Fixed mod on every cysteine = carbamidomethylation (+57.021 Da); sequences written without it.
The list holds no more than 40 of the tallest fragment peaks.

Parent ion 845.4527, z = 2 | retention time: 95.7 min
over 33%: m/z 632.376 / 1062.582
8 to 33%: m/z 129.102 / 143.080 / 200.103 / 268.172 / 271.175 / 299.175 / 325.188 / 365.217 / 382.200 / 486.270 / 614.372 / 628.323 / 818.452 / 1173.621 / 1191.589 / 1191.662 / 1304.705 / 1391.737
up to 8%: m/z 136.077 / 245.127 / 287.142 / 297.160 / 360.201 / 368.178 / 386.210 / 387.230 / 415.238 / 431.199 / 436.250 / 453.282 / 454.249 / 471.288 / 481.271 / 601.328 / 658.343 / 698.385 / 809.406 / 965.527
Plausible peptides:
1. AAGVSIEPFWPGLFAK (very high, 99%)
PTMs: none | Molecular formula: C83H120N18O20 | Theoretical neutral mass: 1688.8926 Da | Precursor error: -1.1 ppm | Bond coverage: 9 of 15
Matched peaks: 632.376 y6, 1062.582 y9, 1391.737 y12, 818.452 y7, 200.103 b3, 1304.705 y11, 271.175 a4, 628.323 b7, 1173.621 y10-H2O, 129.102 y1-H2O, 143.080 b2, 299.175 b4, 365.217 y3, 486.270 int. PGLFA, 481.271 b6-H2O, 386.210 b5, 245.127 int. PF, 454.249 int. WPGL, 965.527 y8

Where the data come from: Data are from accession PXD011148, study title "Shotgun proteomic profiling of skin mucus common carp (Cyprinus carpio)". The sample comes from Cyprinus carpio. Recorded for this sample: material: skin mucus; treatment: non-exposed control; group: non-exposed control. Cleaved with trypsin. Mass spectrometer used: TripleTOF 5600.